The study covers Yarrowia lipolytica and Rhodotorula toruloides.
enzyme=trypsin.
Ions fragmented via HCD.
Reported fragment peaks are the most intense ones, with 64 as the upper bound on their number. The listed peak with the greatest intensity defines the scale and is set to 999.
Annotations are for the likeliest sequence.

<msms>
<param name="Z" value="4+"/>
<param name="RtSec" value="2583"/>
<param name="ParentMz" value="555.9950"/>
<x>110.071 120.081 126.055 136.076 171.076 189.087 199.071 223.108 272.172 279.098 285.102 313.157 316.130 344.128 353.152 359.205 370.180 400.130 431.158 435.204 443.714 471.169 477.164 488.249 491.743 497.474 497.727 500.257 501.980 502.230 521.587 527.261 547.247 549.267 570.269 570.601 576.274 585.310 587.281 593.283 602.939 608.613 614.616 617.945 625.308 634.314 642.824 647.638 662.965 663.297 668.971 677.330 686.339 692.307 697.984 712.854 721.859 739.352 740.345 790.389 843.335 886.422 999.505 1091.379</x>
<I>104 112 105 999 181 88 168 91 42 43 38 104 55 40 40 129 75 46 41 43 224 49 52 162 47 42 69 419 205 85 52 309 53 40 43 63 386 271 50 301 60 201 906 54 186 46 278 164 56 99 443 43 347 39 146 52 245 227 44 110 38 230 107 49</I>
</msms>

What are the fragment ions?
{"y2": 272.172, "y3": 359.205, "y4": 488.249, "y5": 625.308, "y5++": 313.157, "y6": 739.352, "y6++": 370.180, "y7": 886.422, "y7++": 443.714, "y8": 999.505, "y8++": 500.257, "y10++": 585.310, "y11++": 642.824, "y12++": 686.339, "y13++": 721.859, "y14++": 790.389, "y14+++": 527.261, "y15+++": 576.274, "y16+++": 614.616, "y17+++": 668.971, "y17++++": 501.980, "y18+++": 697.984, "y7-NH3++": 435.204, "y8-NH3++": 491.743, "y11-NH3++": 634.314, "y12-H2O++": 677.330, "y13-H2O++": 712.854, "b2-H2O": 199.071, "b4-H2O": 477.164, "b10-H2O": 1091.379, "a2": 189.087, "internal YD": 279.098, "internal M(ox)H": 285.102, "internal DM(ox)H": 400.130, "internal DM(ox)HA": 471.169, "H immonium": 110.071, "F immonium": 120.081, "Y immonium": 136.076, "y17++++ M+1": 502.230}

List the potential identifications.
#1 ESYDM(ox)HASN(deam)GILFNHESPR (confidence 95%)
#2 ESYDMH(ox)ASN(deam)GILFNHESPR (confidence 5%)
The peaks do not settle the modification site.